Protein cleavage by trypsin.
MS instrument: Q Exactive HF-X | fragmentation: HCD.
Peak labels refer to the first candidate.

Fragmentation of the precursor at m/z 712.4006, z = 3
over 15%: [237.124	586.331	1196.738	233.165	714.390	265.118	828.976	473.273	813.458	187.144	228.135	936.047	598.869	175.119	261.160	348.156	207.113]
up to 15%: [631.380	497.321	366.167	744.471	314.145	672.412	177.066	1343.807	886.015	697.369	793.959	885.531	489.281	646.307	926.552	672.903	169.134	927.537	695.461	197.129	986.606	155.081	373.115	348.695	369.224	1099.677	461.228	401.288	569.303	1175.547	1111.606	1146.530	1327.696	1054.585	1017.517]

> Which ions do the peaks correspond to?
y1 +R = 175.119 | y3 +LL = 401.288 | y5 +TE = 631.380 | y6 +L = 744.471 | y8 +NK = 986.606 | y9 +L = 1099.677 | y10 +P = 1196.738 | y10++ = 598.869 | y11 +F = 1343.807 | y11++ = 672.412 | y14++ +ANQ = 828.976 | y15++ +I = 885.531 | y16++ +T = 936.047 | b2 +TY = 265.118 | b3 +T = 366.167 | y16-NH3++ = 927.537 | b3-H2O = 348.156 | a2 = 237.124 | internal LN = 228.135 | internal ANQ = 314.145

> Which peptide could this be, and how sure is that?
TYTIANQFPLNKLTELLR
Certainty: 99%
Alternative assignments: nothing close

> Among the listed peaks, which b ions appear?
b2 and b3.